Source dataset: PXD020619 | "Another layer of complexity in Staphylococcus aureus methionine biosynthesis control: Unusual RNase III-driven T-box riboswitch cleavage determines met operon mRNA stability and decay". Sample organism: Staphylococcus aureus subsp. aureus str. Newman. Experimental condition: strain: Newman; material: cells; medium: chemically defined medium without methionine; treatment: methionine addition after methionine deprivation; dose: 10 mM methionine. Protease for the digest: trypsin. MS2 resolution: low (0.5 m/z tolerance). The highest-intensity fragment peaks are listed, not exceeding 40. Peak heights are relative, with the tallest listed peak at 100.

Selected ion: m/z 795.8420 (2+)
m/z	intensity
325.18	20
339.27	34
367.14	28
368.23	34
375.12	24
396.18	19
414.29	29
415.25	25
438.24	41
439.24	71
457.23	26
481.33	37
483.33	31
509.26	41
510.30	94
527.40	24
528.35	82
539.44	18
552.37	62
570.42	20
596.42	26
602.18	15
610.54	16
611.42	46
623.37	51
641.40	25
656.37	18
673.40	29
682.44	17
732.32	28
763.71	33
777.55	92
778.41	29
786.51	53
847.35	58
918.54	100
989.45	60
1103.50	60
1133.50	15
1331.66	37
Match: MQDLNAADEEAAM[Oxidation]R[Label:13C(6)15N(4)]
Estimated probability: 0.99
Calculated mass: 1589.6689 Da
Precursor mass error: +0.3 ppm
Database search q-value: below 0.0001
From protein: Large ribosomal subunit protein uL11 (rplK, P0A0F1)
Position in protein: 113-126
Protein's organism: Staphylococcus aureus
Precursor neutral mass: 1589.669 Da
Order taken from the database: M1-Q2, E9-R14
Annotated peaks: 375.12 b3 | 457.23 y4-NH3 | 552.37 y10++ | 602.18 b5 | 656.37 b6-NH3 | 673.40 b6 | 732.32 y6 | 847.35 y7 | 918.54 y8 | 989.45 y9 | 1103.50 y10 | 1331.66 y12